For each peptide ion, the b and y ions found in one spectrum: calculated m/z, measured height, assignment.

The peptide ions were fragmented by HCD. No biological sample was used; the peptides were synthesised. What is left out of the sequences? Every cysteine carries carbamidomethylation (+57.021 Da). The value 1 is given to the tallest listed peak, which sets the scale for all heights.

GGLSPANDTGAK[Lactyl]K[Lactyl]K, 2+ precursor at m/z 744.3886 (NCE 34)
(147.113 0.226) y(1)
(228.134 0.280) b(3)
(315.166 0.275) b(4)
(347.229 0.208) y(2)
(483.256 0.042) b(6)
(547.345 0.129) y(3)
(571.278 1.000) b(12)(2+)
(587.309 0.490) y(10)(2+)
(618.382 0.083) y(4)
(630.825 0.088) y(11)(2+)
(675.404 0.247) y(5)
(776.451 0.337) y(6)
(891.478 0.273) y(7)
(1005.521 0.386) y(8)
(1076.558 0.332) y(9)
(1173.611 0.872) y(10)
(1260.643 0.119) y(11)

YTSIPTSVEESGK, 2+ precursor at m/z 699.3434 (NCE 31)
(147.113 0.409) y(1)
(204.134 0.037) y(2)
(265.118 0.179) b(2)
(291.166 0.047) y(3)
(352.150 0.129) b(3)
(420.209 0.109) y(4)
(465.234 0.018) b(4)
(467.230 0.197) y(9)(2+)
(549.251 0.103) y(5)
(567.288 0.031) y(11)(2+)
(648.320 0.044) y(6)
(663.335 0.010) b(6)
(735.352 0.089) y(7)
(750.367 0.011) b(7)
(836.400 0.024) y(8)
(849.435 0.093) b(8)
(933.452 1.000) y(9)
(1046.536 0.023) y(10)
(1133.568 0.237) y(11)
(1251.574 0.001) b(12)

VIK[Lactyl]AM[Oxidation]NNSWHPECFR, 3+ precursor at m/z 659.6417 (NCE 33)
(175.119 1.000) y(1)
(213.160 0.717) b(2)
(322.187 0.202) y(2)
(413.276 0.752) b(3)
(708.313 0.137) y(5)

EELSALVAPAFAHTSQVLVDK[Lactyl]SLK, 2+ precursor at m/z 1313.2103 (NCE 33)
(147.113 0.130) y(1)
(259.092 0.437) b(2)
(260.197 0.097) y(2)
(347.229 0.201) y(3)
(372.177 0.238) b(3)
(459.209 0.080) b(4)
(530.246 0.443) b(5)
(547.345 0.378) y(4)
(643.330 0.372) b(6)
(662.372 0.359) y(5)
(713.899 0.059) y(12)(2+)
(742.398 0.132) b(7)
(761.440 0.190) y(6)
(813.435 0.072) b(8)
(822.951 0.030) y(14)(2+)
(874.524 0.288) y(7)
(906.996 0.385) y(16)(2+)
(942.515 0.298) y(17)(2+)
(973.593 0.162) y(8)
(992.049 0.058) y(18)(2+)
(1101.651 0.073) y(9)
(1188.683 0.359) y(10)
(1289.731 0.291) y(11)
(1426.790 0.375) y(12)
(1437.737 0.037) b(14)
(1497.827 0.263) y(13)
(1644.896 0.171) y(14)
(1652.828 0.044) b(16)
(1715.933 0.057) y(15)
(1812.985 1.000) y(16)
(1864.980 0.032) b(18)
(1884.023 0.456) y(17)
(1983.091 0.152) y(18)

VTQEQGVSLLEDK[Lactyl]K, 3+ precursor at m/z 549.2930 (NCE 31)
(147.113 0.804) y(1)
(201.123 1.000) b(2)
(329.182 0.116) b(3)
(347.229 0.411) y(2)
(352.695 0.104) y(5)(2+)
(458.225 0.039) b(4)
(462.256 0.360) y(3)
(586.283 0.156) b(5)
(591.298 0.741) y(4)
(643.305 0.378) b(6)
(704.383 0.757) y(5)
(723.378 0.006) y(12)(2+)
(742.373 0.048) b(7)
(750.383 0.061) b(13)(2+)
(817.467 0.108) y(6)
(829.405 0.139) b(8)
(904.499 0.443) y(7)
(1003.567 0.008) y(8)
(1060.589 0.124) y(9)
(1317.690 0.044) y(11)

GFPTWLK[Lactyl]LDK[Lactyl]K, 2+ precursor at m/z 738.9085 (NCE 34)
(147.113 0.514) y(1)
(205.097 0.122) b(2)
(302.150 0.037) b(3)
(347.229 1.000) y(2)
(462.256 0.417) y(3)
(537.813 0.080) y(7)(2+)
(575.340 0.561) y(4)
(636.864 0.404) y(9)(2+)
(775.456 0.969) y(5)
(888.540 0.997) y(6)
(1074.619 0.991) y(7)
(1175.667 0.667) y(8)
(1272.720 0.350) y(9)

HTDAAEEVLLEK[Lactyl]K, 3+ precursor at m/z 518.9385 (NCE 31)
(147.113 0.461) y(1)
(239.114 0.158) b(2)
(295.181 0.032) y(4)(2+)
(313.132 0.060) b(6)(2+)
(347.229 0.586) y(2)
(351.723 0.029) y(5)(2+)
(354.141 0.052) b(3)
(377.654 0.091) b(7)(2+)
(425.178 0.317) b(4)
(427.188 0.070) b(8)(2+)
(465.779 0.015) y(7)(2+)
(476.271 0.346) y(3)
(496.215 0.565) b(5)
(589.356 0.723) y(4)
(601.337 0.008) y(10)(2+)
(625.258 0.590) b(6)
(702.440 0.707) y(5)
(754.300 1.000) b(7)
(801.508 0.104) y(6)
(853.369 0.389) b(8)
(930.551 0.031) y(7)
(966.453 0.062) b(9)
(1059.593 0.002) y(8)
(1208.579 0.006) b(11)

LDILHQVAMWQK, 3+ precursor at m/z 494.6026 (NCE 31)
(138.089 0.268) y(2)(2+)
(147.113 0.488) y(1)
(229.118 1.000) b(2)
(275.171 0.239) y(2)
(296.676 0.730) b(5)(2+)
(342.202 0.074) b(3)
(360.706 0.053) b(6)(2+)
(445.731 0.058) y(7)(2+)
(461.251 0.546) y(3)
(514.261 0.951) y(8)(2+)
(570.803 0.336) y(9)(2+)
(592.291 0.261) y(4)
(627.345 0.205) y(10)(2+)
(663.328 0.457) y(5)
(684.858 0.420) y(11)(2+)
(762.397 0.481) y(6)
(890.455 0.164) y(7)
(890.509 0.130) b(8)
(1027.514 0.096) y(8)

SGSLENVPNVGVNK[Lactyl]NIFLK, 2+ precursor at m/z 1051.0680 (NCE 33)
(145.061 0.050) b(2)
(147.113 0.112) y(1)
(232.093 0.243) b(3)
(260.197 0.075) y(2)
(345.177 0.080) b(4)
(407.265 0.168) y(3)
(474.219 0.146) b(5)
(520.349 0.081) y(4)
(588.262 0.128) b(6)
(634.392 0.148) y(5)
(687.331 0.286) b(7)
(707.906 0.024) y(12)(2+)
(834.508 0.121) y(6)
(898.427 0.018) b(9)
(948.551 0.230) y(7)
(1047.620 0.051) y(8)
(1104.641 0.314) y(9)
(1203.710 0.117) y(10)
(1317.753 0.074) y(11)
(1414.805 1.000) y(12)
(1513.874 0.043) y(13)
(1627.917 0.031) y(14)

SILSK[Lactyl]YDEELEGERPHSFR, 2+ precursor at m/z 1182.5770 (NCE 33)
(175.119 0.697) y(1)
(201.123 0.524) b(2)
(314.207 0.182) b(3)
(322.187 0.105) y(2)
(401.239 0.183) b(4)
(409.219 0.151) y(3)
(614.315 0.203) y(10)(2+)
(643.331 0.952) y(5)
(678.836 0.232) y(11)(2+)
(743.358 1.000) y(12)(2+)
(799.432 0.252) y(6)
(985.496 0.206) y(8)
(1721.823 0.142) b(14)

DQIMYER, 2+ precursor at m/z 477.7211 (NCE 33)
(175.119 0.915) y(1)
(244.093 0.737) b(2)
(304.162 0.112) y(2)
(357.177 0.042) b(3)
(467.225 0.360) y(3)
(598.265 1.000) y(4)
(711.349 0.848) y(5)